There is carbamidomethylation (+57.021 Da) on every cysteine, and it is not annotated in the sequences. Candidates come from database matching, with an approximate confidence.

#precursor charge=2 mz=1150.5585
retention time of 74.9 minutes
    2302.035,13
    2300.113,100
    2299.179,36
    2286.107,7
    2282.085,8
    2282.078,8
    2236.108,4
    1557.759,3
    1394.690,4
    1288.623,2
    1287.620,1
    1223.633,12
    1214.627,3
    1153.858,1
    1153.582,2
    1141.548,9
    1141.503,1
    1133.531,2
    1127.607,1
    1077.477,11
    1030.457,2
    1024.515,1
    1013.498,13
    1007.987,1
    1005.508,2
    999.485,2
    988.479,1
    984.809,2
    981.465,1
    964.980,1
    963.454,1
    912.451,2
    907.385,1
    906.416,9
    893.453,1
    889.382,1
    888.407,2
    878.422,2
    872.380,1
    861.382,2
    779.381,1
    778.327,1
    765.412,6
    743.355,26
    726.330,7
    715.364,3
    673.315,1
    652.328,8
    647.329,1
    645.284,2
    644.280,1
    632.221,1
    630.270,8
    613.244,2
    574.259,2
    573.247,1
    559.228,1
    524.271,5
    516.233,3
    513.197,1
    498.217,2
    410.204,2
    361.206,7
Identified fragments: 361.206 = y(3), 524.271 = y(4), 652.328 = y(5), 765.412 = y(6), 912.451 = y(7), 1013.498 = y(8), 1223.633 = y(10), 1394.690 = y(12), 1557.759 = y(13), 779.381 = y(13)++, 1007.987 = y(17)++, 516.233 = b(5), 630.270 = b(6), 743.355 = b(7), 906.416 = b(8), 963.454 = b(9), 1077.477 = b(10), 1287.620 = b(12), 999.485 = y(17)-NH3++, 498.217 = b(5)-H2O, 613.244 = b(6)-NH3, 726.330 = b(7)-NH3, 888.407 = b(8)-H2O, 889.382 = b(8)-NH3, 715.364 = a(7), 878.422 = a(8), 1141.548 = p-H2O++, 2300.113 = p, 1288.623 = b(12) isotope
Top candidate: AVDTENIYGNPITM(+15.99)IQYDVK 0.99
Molecular formula: C101H158N24O35S; Calculated mass: 2299.1042 Da; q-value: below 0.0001; Measured neutral mass: 2299.102 Da; Order taken from the database: A1-D3, T4-E5, P11-I12, D18-K20

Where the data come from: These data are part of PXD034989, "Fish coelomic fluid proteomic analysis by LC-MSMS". Protease: trypsin. The instrument in this experiment was timsTOF Pro.